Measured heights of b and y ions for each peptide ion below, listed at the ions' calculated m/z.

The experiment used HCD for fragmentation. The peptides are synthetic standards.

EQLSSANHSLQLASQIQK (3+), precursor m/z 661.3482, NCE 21
147.113/95 y1,
258.108/238 b2,
275.171/48 y2,
337.695/32 y6++,
371.193/63 b3,
388.255/32 y3,
394.237/63 y7++,
458.267/79 y8++,
534.259/32 b10++,
598.289/95 b11++,
603.346/317 y5,
626.854/32 y11++,
654.831/63 b12++,
674.383/413 y6,
683.875/95 y12++,
690.349/48 b13++,
719.394/206 y13++,
762.910/413 y14++,
787.467/317 y7,
806.426/1000 y15++,
862.968/778 y16++,
915.526/143 y8,
918.466/32 b17++

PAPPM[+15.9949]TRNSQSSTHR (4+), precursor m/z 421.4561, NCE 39
156.593/88 y2++,
169.097/588 b2,
175.119/1000 y1,
207.116/59 y3++,
250.632/59 y4++,
266.150/74 b3,
312.178/397 y2,
363.203/103 b4,
384.197/44 b7++,
401.694/29 y7++,
413.226/427 y3,
441.219/44 b8++,
473.225/88 y12+++,
500.258/427 y4,
536.766/177 y9++,
587.290/897 y5,
611.286/103 b6,
660.807/177 y11++,
709.334/250 y12++,
715.348/59 y6,
767.387/74 b7,
802.380/74 y7,
916.423/88 y8

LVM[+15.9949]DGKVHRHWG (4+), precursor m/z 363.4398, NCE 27
213.160/80 b2,
262.119/140 y2,
307.172/30 y7+++,
326.179/360 y8+++,
346.672/160 y5++,
364.521/30 y9+++,
396.207/220 y6++,
399.178/90 y3,
413.533/290 y10+++,
446.556/660 y11+++,
460.254/70 y7++,
488.765/520 y8++,
546.278/900 y9++,
555.279/110 y4,
619.796/1000 y10++,
692.338/250 y5,
791.406/140 y6

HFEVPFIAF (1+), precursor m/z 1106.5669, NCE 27
285.135/240 b2,
350.207/20 y3,
414.177/330 b3,
513.246/1000 b4,
594.329/300 y5,
610.298/30 b5,
693.397/70 y6,
757.367/140 b6,
870.451/340 b7,
941.488/250 b8

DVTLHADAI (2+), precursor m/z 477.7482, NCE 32
132.102/980 y1,
203.139/220 y2,
215.103/610 b2,
316.150/140 b3,
526.262/840 y5,
566.293/210 b5,
637.330/190 b6,
639.346/130 y6,
740.394/1000 y7,
752.357/940 b7,
823.394/460 b8

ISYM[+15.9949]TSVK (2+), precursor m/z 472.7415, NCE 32
147.113/260 y1,
201.123/230 b2,
246.181/70 y2,
333.213/80 y3,
372.683/70 y6++,
416.199/10 y7++,
434.261/160 y4,
581.296/180 y5,
744.360/390 y6,
798.370/10 b7,
831.392/1000 y7

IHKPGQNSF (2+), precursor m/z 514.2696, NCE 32
166.086/130 y1,
251.150/680 b2,
253.118/160 y2,
267.163/20 b5++,
331.193/20 b6++,
367.161/40 y3,
379.245/100 b3,
388.214/30 b7++,
431.730/110 b8++,
457.728/1000 y8++,
552.241/20 y5,
649.294/470 y6,
661.378/60 b6,
775.421/50 b7,
777.389/770 y7,
862.453/10 b8,
914.448/120 y8